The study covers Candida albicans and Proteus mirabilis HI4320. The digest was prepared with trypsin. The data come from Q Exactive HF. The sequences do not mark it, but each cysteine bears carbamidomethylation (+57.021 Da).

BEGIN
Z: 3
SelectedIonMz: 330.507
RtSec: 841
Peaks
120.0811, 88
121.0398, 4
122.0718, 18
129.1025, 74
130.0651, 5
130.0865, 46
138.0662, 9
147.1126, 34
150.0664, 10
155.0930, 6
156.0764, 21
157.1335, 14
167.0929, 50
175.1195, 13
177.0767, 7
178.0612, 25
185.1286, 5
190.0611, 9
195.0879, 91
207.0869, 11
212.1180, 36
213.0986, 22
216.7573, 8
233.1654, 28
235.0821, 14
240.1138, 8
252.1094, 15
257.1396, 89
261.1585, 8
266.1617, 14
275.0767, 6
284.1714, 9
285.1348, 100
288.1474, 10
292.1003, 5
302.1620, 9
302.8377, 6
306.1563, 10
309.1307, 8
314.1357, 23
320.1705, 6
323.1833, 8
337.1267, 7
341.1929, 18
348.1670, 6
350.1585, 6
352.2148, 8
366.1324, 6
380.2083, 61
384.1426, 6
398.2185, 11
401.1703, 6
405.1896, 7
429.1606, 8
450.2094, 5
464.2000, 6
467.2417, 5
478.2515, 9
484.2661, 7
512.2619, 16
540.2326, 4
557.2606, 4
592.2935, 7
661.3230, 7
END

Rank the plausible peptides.
HFINHGHK (0.99)

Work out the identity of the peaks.
120.0811: Imm-F, 129.1025: y1-18, 130.0865: y1-17, 147.1126: y1, 167.0929: internal-HG-28, 195.0879: internal-HG, 233.1654: internal-FI-28, 252.1094: internal-NH, 257.1396: a2, 261.1585: internal-FI, 266.1617: y2-18, 284.1714: y2, 285.1348: b2, 309.1307: internal-NHG, 323.1833: y3-18, 341.1929: y3, 380.2083: b3-18, 398.2185: b3, 478.2515: y4, 484.2661: a4, 512.2619: b4, 592.2935: y5

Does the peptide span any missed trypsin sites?
The peptide contains none.